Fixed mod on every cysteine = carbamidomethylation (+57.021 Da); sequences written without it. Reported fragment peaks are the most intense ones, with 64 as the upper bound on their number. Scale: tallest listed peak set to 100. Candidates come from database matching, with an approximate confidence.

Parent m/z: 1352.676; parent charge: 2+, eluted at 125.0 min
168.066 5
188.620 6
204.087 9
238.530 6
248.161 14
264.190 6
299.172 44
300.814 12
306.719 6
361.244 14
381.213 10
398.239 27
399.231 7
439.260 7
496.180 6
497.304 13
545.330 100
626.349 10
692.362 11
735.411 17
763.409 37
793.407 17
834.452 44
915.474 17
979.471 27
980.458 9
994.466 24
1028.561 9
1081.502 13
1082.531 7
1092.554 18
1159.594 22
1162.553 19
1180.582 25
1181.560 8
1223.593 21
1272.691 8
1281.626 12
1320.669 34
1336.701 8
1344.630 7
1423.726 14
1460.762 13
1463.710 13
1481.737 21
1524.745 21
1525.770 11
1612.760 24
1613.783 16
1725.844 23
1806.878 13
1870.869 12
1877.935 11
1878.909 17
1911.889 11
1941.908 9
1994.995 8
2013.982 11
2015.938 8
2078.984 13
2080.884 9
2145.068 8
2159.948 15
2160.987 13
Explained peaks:
mz,ion
248.16,y2 +TK
361.24,y3 +I
545.33,y5 +PS
692.36,y6 +M(+15.99)
793.41,y7 +T
979.47,y9 +GE
1092.55,y10 +L
1223.59,y11 +M
1336.70,y12 +L
1423.73,y13 +S
1524.75,y14 +T
1870.87,y17 +CSV
1941.91,y18 +A
2078.98,y19 +H
299.17,b3 +GLQ
398.24,b4 +V
497.30,b5 +V
626.35,b6 +E
763.41,b7 +H
834.45,b8 +A
994.47,b9 +C
1081.50,b10 +S
1180.58,b11 +V
1281.63,b12 +T
1481.74,b14 +SL
1612.76,b15 +M
1725.84,b16 +L
915.47,y9-CH4SO
1028.56,y10-CH4SO
1159.59,y11-CH4SO
1460.76,y14-CH4SO
1877.94,y18-CH4SO
381.21,b4-NH3
1162.55,b11-H2O
1463.71,b14-H2O
1995.00,b19-H2O
735.41,a7
1320.67,precursor-CH4SO++
Peptide matches:
1. GLQVVEHACSVTSLMLGETM(+15.99)PSITK | 99%
Chemical formula: C114H194N30O39S3 | Calculated mass: 2703.3282 Da | Bond coverage: 19 of 24 | Organism: Rattus norvegicus | Stretches of unproven order: G1-Q3, G17-E18, P21-S22, T24-K25

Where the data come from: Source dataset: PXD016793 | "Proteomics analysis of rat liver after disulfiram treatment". Organism: Rattus norvegicus. Sample conditions: strain: Sprague-Dawley; material: liver; treatment: disulfiram; dose: 100 mg/kg body weight; medium: standard diet; time: 12 weeks. Enzymatic digestion was performed using trypsin. The measurements used Q Exactive as the mass spectrometer and HCD for fragmentation.